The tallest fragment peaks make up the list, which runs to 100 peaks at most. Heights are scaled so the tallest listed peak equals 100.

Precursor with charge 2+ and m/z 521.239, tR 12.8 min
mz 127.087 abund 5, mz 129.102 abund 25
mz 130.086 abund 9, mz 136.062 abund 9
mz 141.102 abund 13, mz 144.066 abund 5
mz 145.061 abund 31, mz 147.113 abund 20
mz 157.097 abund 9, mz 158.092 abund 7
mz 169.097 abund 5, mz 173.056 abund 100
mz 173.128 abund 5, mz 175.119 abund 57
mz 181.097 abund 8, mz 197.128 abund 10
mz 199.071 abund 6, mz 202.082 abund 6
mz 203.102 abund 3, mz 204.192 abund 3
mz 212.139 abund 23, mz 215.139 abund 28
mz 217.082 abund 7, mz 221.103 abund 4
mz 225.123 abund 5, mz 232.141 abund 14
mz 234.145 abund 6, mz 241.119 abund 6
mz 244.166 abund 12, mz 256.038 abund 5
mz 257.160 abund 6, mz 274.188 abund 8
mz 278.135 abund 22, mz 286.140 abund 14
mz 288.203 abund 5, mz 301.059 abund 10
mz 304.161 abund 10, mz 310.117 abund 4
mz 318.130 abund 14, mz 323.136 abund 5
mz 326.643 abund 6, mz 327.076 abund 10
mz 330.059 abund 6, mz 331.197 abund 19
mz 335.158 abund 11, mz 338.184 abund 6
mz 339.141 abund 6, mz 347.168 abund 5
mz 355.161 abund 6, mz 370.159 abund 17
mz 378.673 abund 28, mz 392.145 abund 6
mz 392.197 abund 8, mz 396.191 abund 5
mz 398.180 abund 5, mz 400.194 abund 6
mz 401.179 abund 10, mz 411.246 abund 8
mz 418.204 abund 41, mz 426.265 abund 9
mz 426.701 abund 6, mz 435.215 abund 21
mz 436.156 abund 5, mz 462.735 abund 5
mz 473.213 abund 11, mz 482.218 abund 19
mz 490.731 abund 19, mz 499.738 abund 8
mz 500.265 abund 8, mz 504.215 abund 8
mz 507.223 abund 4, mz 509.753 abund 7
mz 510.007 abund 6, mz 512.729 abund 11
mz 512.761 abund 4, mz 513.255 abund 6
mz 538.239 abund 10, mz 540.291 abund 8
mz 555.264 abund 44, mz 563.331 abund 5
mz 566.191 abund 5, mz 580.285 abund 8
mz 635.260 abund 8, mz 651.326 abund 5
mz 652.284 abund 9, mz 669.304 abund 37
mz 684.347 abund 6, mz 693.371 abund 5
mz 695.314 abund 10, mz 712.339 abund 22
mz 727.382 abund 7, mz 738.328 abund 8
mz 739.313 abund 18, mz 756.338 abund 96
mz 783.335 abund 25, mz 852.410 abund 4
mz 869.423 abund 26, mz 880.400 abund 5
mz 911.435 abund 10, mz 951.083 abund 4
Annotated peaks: y1 (175.119) | y2 (304.161) | y3 (418.204) | y4 (555.264) | y4^2 (278.135) | y5 (669.304) | y5^2 (335.158) | y6 (756.338) | y6^2 (378.673) | y7 (869.423) | y7^2 (435.215) | b1 (173.056) | b2 (286.140) | y1-NH3 (158.092) | y3-H2O (400.194) | y3-NH3 (401.179) | y4-NH3 (538.239) | y5-NH3 (652.284) | y5-NH3^2 (326.643) | y6-NH3 (739.313) | y6-NH3^2 (370.159) | y7-NH3^2 (426.701) | b3-H2O (355.161) | a1 (145.061) | p-NH3^2 (512.729) | int. SN (202.082) | int. SNH (339.141)
Candidates, best first:
  [+43.0058]-ELSNHNER (confident)
PTMs: carbamylation on the N-terminus; Elemental formula: C40H64N16O17; Share of listed intensity explained: 51%; Bonds covered: 7 of 7

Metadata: Sample from Homo sapiens. Sample details: clinical group: histologically normal; time: adult; material: monocytes; extract: basic reversed-phase peptide fractionation; method: basic reversed-phase fractionation, LTQ Orbitrap Elite; fraction: 16. Cleavage enzyme: trypsin. Fragmentation technique: HCD.